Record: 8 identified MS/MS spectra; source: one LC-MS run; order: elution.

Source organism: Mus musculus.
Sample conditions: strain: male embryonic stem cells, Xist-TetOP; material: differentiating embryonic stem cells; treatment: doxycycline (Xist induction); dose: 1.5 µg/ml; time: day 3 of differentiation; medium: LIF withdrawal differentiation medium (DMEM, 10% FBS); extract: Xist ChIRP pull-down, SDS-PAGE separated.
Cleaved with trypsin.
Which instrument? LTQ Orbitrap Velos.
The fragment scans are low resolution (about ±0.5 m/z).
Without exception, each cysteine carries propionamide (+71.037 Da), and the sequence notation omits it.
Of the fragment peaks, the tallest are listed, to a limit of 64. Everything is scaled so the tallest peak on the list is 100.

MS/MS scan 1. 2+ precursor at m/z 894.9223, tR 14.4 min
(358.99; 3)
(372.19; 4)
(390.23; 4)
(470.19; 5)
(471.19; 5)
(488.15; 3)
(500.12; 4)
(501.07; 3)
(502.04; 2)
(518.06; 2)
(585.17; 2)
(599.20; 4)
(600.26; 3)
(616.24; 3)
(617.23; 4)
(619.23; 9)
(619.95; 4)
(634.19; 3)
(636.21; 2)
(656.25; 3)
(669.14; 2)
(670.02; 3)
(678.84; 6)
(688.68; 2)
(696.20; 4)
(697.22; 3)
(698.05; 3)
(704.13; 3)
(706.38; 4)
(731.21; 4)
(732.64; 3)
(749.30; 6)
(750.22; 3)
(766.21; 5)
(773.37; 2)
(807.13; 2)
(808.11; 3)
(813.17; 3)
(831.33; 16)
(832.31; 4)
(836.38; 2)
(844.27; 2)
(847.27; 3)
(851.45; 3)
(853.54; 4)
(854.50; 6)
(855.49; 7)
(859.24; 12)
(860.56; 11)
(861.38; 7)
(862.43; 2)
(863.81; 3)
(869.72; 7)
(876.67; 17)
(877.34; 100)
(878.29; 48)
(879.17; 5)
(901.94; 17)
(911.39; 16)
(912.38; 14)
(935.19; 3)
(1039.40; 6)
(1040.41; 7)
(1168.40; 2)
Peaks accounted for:
471.19 y(4)
599.20 y(5) +Q
656.25 y(6) +G
911.39 y(9) +GPT
1039.40 y(10) +K
750.22 b(7)
836.38 y(8)-H2O
Possible peptides:
- SSEESTEKGPTGQPQAR - firm

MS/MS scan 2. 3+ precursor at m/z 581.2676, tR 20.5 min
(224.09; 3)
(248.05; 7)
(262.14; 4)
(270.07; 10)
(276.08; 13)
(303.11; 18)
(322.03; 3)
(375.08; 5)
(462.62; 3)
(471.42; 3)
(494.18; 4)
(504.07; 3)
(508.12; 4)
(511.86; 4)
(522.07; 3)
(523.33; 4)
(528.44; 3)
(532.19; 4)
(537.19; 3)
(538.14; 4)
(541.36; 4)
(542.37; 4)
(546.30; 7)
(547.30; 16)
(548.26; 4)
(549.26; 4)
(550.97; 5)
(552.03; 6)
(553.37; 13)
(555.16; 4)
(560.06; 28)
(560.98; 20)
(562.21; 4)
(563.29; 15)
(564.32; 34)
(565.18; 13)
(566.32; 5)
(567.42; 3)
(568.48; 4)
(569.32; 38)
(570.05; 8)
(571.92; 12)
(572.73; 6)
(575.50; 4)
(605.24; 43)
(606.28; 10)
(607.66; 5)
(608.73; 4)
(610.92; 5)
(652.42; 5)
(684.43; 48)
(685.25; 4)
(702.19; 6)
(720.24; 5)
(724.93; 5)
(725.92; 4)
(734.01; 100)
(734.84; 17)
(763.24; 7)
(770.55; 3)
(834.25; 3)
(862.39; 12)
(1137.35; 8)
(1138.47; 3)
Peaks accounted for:
322.03 y(2) +M(ox)R
508.12 y(4) +SV
605.24 y(5) +P
303.11 y(5)^2
720.24 y(6) +D
834.25 y(7) +N
546.30 y(9)^2 +KE
610.92 y(10)^2 +E
684.43 y(11)^2 +F
734.01 y(12)^2 +V
276.08 b(2) +TC
375.08 b(3) +V
522.07 b(4) +F
511.86 b(8)^2
1137.35 b(9) +D
569.32 b(9)^2
560.06 b(9)-H2O^2
248.05 a(2)
606.28 y(5) 13C
1138.47 b(9) 13C
Possible peptides:
- TCVFEKENDPSVM(ox)R - firm

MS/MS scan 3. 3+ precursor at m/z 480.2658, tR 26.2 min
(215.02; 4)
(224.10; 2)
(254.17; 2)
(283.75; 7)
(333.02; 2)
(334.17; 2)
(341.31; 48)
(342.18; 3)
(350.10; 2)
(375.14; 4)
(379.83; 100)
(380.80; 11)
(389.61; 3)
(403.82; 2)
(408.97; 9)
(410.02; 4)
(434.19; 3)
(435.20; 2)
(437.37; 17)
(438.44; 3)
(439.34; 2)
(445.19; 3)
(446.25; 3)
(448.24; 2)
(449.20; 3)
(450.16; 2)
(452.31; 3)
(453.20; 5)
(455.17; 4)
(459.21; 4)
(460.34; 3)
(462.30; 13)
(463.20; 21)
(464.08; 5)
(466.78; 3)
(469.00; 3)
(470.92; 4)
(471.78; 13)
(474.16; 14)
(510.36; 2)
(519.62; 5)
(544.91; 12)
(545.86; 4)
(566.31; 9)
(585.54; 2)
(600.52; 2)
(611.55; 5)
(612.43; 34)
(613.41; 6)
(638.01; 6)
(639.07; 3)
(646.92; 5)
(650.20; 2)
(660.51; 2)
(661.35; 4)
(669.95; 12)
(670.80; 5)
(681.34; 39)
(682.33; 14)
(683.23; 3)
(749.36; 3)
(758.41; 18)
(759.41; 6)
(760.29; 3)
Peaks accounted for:
661.35 y(6)
758.41 y(7) +P
379.83 y(7)^2
437.37 y(8)^2 +D
254.17 b(2) +RP
453.20 b(5) +GAA
566.31 b(6) +L
681.34 b(7) +D
341.31 b(7)^2
682.33 b(7) 13C
759.41 y(7) 13C
Possible peptides:
- RPGAALDPGCVIAK - firm

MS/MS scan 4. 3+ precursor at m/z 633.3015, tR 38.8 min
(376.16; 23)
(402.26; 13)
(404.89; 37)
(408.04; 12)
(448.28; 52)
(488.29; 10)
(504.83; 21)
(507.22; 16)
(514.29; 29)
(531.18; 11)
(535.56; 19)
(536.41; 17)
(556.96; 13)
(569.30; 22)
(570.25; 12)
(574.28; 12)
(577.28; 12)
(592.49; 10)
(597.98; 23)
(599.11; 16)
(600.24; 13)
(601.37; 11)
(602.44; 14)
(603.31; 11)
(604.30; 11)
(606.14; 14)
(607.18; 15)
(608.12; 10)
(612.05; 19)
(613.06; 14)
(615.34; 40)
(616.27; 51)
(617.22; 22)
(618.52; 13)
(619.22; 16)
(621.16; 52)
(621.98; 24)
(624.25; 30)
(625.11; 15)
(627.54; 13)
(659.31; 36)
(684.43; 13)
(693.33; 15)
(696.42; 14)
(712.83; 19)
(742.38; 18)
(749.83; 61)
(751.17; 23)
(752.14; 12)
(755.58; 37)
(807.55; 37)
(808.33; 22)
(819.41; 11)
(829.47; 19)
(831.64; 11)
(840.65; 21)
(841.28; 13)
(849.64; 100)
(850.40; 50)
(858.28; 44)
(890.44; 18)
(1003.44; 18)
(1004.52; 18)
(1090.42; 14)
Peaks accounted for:
507.22 y(5)
751.17 y(7) +PM(ox)
404.89 y(8)^2 +G
448.28 y(9)^2 +S
504.83 y(10)^2 +L
607.18 y(12)^2 +GF
742.38 y(14)^2 +DR
849.64 y(16)^2 +DV
890.44 b(8)
1003.44 b(9) +L
1090.42 b(10) +S
574.28 b(11)^2 +G
696.42 b(13)^2 +PM(ox)
627.54 prec-H2O^3
752.14 y(7) 13C
Possible peptides:
- SIDVDRGFLSGPM(ox)GSGMR - firm

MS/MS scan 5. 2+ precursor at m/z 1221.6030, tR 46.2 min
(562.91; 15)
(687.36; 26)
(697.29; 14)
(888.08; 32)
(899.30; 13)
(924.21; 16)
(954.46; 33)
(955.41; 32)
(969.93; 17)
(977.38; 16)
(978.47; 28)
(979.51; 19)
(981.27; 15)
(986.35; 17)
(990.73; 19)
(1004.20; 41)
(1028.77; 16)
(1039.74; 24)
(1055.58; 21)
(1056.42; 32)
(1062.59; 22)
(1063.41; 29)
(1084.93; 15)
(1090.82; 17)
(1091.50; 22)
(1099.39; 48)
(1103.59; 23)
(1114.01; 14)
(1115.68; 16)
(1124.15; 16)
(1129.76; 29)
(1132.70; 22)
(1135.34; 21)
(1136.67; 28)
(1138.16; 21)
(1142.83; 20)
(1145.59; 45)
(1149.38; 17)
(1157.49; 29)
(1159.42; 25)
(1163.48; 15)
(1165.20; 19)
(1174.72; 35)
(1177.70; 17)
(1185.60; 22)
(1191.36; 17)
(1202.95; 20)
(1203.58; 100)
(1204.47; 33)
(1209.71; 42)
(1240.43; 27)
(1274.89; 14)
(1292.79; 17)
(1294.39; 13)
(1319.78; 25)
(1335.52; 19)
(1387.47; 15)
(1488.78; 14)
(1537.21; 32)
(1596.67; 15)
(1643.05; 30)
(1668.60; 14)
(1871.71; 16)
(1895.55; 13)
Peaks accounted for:
954.46 y(9)
1055.58 y(10) +T
1668.60 y(16)
899.30 y(17)^2 +E
1004.20 b(9)
1203.58 b(11) +AQ
1387.47 b(13) +AL
1488.78 b(14) +T
986.35 b(9)-H2O
1204.47 b(11) 13C
Possible peptides:
- EELVSSEDDAQALTPVTQGLPSR - good

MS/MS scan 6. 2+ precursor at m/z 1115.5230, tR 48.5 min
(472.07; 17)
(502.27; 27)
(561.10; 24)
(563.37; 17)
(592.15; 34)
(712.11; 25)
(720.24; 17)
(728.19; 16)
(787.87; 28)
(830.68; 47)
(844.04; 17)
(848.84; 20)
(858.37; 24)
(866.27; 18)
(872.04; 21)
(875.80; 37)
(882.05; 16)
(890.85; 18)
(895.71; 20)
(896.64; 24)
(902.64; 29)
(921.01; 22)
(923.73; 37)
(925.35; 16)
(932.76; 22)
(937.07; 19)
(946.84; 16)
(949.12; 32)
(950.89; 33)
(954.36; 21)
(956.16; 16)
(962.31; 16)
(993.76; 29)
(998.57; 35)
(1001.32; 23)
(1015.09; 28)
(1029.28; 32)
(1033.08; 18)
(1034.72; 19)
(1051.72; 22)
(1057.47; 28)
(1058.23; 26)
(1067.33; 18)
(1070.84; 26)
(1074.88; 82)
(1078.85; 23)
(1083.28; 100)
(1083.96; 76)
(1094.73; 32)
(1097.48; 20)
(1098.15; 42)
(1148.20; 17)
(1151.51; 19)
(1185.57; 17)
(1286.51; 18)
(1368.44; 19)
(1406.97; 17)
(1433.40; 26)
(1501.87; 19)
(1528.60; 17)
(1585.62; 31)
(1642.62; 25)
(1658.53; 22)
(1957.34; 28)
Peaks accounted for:
592.15 y(6)
720.24 y(8) +AG
954.36 y(10) +SM(ox)
1286.51 y(13) +AM(ox)N
1528.60 y(15) +LE
1585.62 y(16) +G
1642.62 y(17) +G
923.73 y(19)^2 +GF
Possible peptides:
- IGGGVGFGGLEAM(ox)NSM(ox)AGFGGVGR - good

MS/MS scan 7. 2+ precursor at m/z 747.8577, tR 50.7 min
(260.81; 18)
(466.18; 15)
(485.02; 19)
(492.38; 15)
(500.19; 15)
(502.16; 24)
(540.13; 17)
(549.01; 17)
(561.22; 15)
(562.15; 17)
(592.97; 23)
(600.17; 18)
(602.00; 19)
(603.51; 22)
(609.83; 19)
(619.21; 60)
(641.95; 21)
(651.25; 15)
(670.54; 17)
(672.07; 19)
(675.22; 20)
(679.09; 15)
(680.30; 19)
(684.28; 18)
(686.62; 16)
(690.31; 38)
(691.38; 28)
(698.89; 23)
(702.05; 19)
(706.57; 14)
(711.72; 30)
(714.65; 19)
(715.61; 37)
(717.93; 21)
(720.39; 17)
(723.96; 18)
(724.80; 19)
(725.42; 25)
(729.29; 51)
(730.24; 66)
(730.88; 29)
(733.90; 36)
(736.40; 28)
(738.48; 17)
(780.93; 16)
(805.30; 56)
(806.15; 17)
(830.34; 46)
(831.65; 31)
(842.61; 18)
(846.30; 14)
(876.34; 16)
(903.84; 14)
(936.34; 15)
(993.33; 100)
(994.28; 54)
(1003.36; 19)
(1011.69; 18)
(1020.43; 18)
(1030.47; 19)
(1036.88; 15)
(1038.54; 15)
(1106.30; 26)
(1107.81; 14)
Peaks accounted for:
562.15 y(6)
619.21 y(7) +G
805.30 y(8) +W
936.34 y(9) +M
993.33 y(10) +G
502.16 b(5)
690.31 b(7) +GM
876.34 b(8) +W
806.15 y(8) 13C
994.28 y(10) 13C
Possible peptides:
- AGEMLGMWGAGSSLK - firm

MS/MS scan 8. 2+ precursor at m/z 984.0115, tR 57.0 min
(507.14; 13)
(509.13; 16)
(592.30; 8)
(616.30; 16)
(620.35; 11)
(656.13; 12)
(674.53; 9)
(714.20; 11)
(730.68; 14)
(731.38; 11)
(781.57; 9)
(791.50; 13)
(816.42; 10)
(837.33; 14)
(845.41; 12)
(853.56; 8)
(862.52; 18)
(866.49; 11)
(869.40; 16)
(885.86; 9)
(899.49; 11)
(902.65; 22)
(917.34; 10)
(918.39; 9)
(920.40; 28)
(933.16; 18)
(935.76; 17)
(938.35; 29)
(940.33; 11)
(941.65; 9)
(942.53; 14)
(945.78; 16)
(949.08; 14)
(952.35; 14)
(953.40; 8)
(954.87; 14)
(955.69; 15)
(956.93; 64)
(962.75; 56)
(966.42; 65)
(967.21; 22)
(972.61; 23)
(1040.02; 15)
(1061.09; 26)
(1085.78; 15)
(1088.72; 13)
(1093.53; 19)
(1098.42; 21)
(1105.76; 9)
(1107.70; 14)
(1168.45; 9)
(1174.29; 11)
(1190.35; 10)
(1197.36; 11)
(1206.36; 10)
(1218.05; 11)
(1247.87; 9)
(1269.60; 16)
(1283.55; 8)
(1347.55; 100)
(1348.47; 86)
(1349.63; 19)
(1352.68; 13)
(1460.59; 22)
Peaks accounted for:
616.30 y(6)
869.40 y(9) +GPV
1347.55 y(13)
1460.59 y(14) +L
507.14 b(4)
620.35 b(5) +L
1098.42 b(9)
592.30 a(5)
1348.47 y(13) 13C
Possible peptides:
- IMYVLPFSM(ox)GPVGSPLSR - good